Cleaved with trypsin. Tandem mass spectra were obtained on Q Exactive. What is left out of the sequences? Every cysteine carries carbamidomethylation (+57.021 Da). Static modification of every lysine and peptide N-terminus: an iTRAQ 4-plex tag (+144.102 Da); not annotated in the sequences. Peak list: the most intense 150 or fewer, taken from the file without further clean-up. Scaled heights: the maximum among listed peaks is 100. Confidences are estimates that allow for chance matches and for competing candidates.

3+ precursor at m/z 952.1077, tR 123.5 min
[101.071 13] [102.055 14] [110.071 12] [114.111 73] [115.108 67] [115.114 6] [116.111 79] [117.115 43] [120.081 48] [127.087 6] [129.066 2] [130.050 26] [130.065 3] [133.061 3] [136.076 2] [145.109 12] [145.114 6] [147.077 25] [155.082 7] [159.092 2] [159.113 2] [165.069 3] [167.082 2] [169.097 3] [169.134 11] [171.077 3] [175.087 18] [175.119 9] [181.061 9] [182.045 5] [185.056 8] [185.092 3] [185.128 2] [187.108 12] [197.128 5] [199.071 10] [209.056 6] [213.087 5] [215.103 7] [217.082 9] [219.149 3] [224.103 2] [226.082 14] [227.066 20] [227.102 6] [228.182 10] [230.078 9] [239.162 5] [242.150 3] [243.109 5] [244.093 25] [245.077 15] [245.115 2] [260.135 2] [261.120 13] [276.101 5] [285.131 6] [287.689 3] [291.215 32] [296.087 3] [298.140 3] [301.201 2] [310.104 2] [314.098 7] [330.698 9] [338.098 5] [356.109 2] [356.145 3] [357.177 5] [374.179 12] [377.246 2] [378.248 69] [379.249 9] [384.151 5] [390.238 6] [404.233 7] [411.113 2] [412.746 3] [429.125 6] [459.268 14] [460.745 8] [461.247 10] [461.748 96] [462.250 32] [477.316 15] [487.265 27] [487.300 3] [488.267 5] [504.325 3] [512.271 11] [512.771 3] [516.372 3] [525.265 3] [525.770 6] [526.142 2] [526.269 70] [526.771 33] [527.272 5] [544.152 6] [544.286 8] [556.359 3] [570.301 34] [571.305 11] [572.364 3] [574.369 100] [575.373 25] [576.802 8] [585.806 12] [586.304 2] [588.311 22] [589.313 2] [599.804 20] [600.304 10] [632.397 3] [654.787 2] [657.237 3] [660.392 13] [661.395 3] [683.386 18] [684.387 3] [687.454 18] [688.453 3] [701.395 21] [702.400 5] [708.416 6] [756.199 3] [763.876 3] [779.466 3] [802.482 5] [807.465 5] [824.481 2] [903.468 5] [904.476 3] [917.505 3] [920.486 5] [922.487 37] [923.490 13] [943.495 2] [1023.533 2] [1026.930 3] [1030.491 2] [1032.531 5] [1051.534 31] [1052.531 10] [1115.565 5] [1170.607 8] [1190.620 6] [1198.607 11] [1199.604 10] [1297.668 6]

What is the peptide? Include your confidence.
KGGEFDEFVNDDT(ph)DDDLPVSK
Assignment confidence: confident, 99%
Runners-up: none

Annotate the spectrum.
y1 at 291.22 | y2 at 378.25 | y3 at 477.32 | y3^2 at 239.16 | y4 at 574.37 | y4^2 at 287.69 | y5 at 687.45 | y6 at 802.48 | y7 at 917.51 | y8 at 1032.53 | b4 at 660.39 | b4^2 at 330.70 | b5 at 807.47 | b5^2 at 404.23 | b6 at 922.49 | b6^2 at 461.75 | b7 at 1051.53 | b7^2 at 526.27 | b8 at 1198.61 | b8^2 at 599.80 | b9 at 1297.67 | b11^2 at 763.88 | b15^2 at 1026.93 | y4-H2O at 556.36 | y9-H3PO4 at 1115.57 | a4 at 632.40 | a5 at 779.47 | a7 at 1023.53 | a8 at 1170.61 | internal-VS-CO at 159.11 | internal-VS-H2O at 169.10 | internal-PV-CO at 169.13 | internal-VS at 187.11 | internal-PV at 197.13 | internal-DE-CO at 217.08 | internal-GGE-H2O at 226.08 | internal-DE-H2O at 227.07 | internal-ND at 230.08 | internal-GGE at 244.09 | internal-DE at 245.08 | imm. E at 102.06 | imm. F at 120.08 | intact tag at 145.11 | reporter at 114.11 | reporter at 115.11 | reporter at 115.11 | reporter at 116.11 | reporter at 117.12 | y2+i at 379.25 | b6^2+i at 462.25 | b7^2+i at 526.77 | b7^2+2i at 527.27 | y4+i at 575.37 | b8^2+i at 600.30 | b4+i at 661.40 | y5+i at 688.45 | b6+i at 923.49 | b7+i at 1052.53 | b8+i at 1199.60

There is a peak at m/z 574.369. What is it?
The m/z 574.369 peak is y4, meaning the last 4 residues (PVSK), charge 1+.

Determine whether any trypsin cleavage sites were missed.
The peptide has 1, after K1.

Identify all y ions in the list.
y1, y2, y3, y4, y5, y6, y7 and y8.

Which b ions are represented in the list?
b4, b5, b6, b7, b8, b9, b11 and b15.